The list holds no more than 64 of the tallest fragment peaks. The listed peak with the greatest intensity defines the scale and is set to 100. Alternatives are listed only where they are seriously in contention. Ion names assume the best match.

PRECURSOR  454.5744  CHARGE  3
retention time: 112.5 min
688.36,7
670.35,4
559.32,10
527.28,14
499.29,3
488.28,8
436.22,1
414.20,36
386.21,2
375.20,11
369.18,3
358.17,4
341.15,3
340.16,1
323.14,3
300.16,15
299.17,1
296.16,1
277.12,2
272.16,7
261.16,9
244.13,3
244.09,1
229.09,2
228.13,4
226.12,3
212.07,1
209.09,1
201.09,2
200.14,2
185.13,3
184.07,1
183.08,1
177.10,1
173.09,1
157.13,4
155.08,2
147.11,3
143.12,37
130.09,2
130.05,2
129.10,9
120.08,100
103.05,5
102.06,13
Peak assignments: y1 +K (147.11), y2 +N (261.16), y3 +N (375.20), y4 +L (488.28), y5 +A (559.32), y6 +E (688.36), b2 +[Carbamidomethyl]-LE (300.16), b3 +N (414.20), b4 +L (527.28), y1-H2O (129.10), y1-NH3 (130.09), y2-NH3 (244.13), y3-NH3 (358.17), y6-H2O (670.35), a1 (143.12), a2 (272.16), a3 (386.21), a4 (499.29), internal AL-CO (157.13), internal EA-CO (173.09), internal EA-H2O (183.08), internal AL (185.13), internal NL-CO (200.14), internal EA (201.09), internal NL (228.13), internal NN (229.09), internal EN (244.09), internal FE (277.12), internal ALN (299.17), imm. E (102.06), imm. F (120.08)
ID: [Carbamidomethyl]-LENLFEALNNK
Probability: 75%
Other candidates: something unlisted - 25%
Precursor neutral mass: 1360.701 Da

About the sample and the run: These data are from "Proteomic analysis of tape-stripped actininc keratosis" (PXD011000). Organism of origin: Homo sapiens. The study evaluates tape stripping of the stratum corneum as a non-invasive way to profile the skin proteome in actinic keratosis. Tape strips from lesional and normal skin of five patients were analysed by label-free LC-MS/MS, each in two technical replicate injections. Conditions of this sample: material: skin stratum corneum (tape strip); clinical group: actinic keratosis lesion. The peptides come from proteins digested with trypsin. Instrument: Q Exactive; fragmentation: HCD.